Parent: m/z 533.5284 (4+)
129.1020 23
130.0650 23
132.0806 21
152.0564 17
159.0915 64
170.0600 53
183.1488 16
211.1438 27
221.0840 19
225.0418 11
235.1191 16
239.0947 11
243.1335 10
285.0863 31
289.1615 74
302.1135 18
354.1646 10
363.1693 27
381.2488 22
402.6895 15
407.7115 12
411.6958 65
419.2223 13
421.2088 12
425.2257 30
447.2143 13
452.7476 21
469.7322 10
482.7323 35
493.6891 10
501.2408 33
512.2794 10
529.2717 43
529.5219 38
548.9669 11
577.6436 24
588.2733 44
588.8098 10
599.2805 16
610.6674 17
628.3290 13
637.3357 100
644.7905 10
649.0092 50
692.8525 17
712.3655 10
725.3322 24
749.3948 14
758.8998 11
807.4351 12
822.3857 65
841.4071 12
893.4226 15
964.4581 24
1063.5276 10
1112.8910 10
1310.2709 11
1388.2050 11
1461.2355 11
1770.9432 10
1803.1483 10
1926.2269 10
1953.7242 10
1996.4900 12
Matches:
1. WDVSKLEPLVAAPHSPDNR, 99%
PTMs: none; Molecular formula: C95H147N27O29; Calculated monoisotopic mass: 2130.0858 Da; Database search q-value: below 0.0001; Observed mass: 2130.084 Da; Stretches of unproven order: S4-E7, P16-D17, N18-R19
Peak assignments:
m/z 159.0915: immonium W
m/z 183.1488: PL-CO internal
m/z 211.1438: PL internal
m/z 235.1191: PH internal
m/z 243.1335: LE internal
m/z 289.1615: y2
m/z 302.1135: b2
m/z 354.1646: y6-H2O++
m/z 363.1693: y6++
m/z 381.2488: PLVA internal
m/z 402.6895: y7-H2O++
m/z 411.6958: y7++
m/z 421.2088: b7-NH3++
m/z 425.2257: y12+++
m/z 447.2143: y8++
m/z 469.7322: b8-NH3++
m/z 482.7323: y9++
m/z 501.2408: y4
m/z 529.2717: precursor-NH3++++
m/z 529.5219: precursor-NH3++++ 13C
m/z 577.6436: y16+++
m/z 588.2733: y5
m/z 588.8098: y11++
m/z 599.2805: b5-NH3
m/z 610.6674: y17+++
m/z 628.3290: y12-H2O++
m/z 637.3357: y12++
m/z 649.0092: y18+++
m/z 692.8525: y13-H2O++
m/z 712.3655: b6-NH3
m/z 725.3322: y6
m/z 749.3948: y14-H2O++
m/z 822.3857: y7
m/z 841.4071: b7-NH3
m/z 893.4226: y8
m/z 964.4581: y9
m/z 1063.5276: y10

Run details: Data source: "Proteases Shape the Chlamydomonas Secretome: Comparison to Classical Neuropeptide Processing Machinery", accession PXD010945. Organism: Chlamydomonas reinhardtii. Experimental condition: material: soluble secretome of mating gametes; extract: SDS-PAGE gel slice, tryptic digest. Protein cleavage by trypsin. Spectrometer: Orbitrap Fusion.